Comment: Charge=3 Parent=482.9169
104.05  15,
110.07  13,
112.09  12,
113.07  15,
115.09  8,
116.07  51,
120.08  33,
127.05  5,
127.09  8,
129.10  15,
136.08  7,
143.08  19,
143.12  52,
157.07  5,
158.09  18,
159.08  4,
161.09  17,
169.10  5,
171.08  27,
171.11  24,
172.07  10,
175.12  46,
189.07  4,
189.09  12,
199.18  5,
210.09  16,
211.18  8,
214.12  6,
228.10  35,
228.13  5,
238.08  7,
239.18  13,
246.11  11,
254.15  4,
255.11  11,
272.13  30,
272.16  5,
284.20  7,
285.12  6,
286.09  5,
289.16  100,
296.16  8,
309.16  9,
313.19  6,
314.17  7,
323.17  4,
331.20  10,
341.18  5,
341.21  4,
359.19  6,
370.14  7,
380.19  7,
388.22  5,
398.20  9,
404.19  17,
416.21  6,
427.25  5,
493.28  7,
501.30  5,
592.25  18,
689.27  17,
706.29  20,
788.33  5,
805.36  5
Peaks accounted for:
| m/z | ion |
|---|---|
| 175.12 | y1 |
| 289.16 | y2 |
| 404.19 | y3 |
| 592.25 | y5 |
| 706.29 | y6 |
| 805.36 | y7 |
| 189.09 | b2 |
| 246.11 | b3 |
| 359.19 | b4 |
| 158.09 | y1-17 |
| 272.13 | y2-17 |
| 689.27 | y6-17 |
| 788.33 | y7-17 |
| 171.08 | b2-18 |
| 228.10 | b3-18 |
| 341.18 | b4-18 |
| 161.09 | a2 |
| 331.20 | a4 |
| 143.12 | GI-28 internal |
| 159.08 | TG internal |
| 171.11 | GI internal |
| 172.07 | NG internal |
| 189.07 | GM internal |
| 214.12 | VN internal |
| 254.15 | TGI-18 internal |
| 272.16 | TGI internal |
| 284.20 | GII internal |
| 104.05 | imm M |
| 112.09 | imm R-17 |
Possible sequences:
* STGIIGIVNGMDNR, secure
Modified residues: none
Molecular formula: C59H103N19O21S
Precursor error: -0.5 ppm
Observed mass: 1445.729 Da
Residues the ladder does not order: S1-T2, I5-I7, G10-M11

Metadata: Cleavage enzyme: trypsin. The technique used to fragment the peptides was HCD.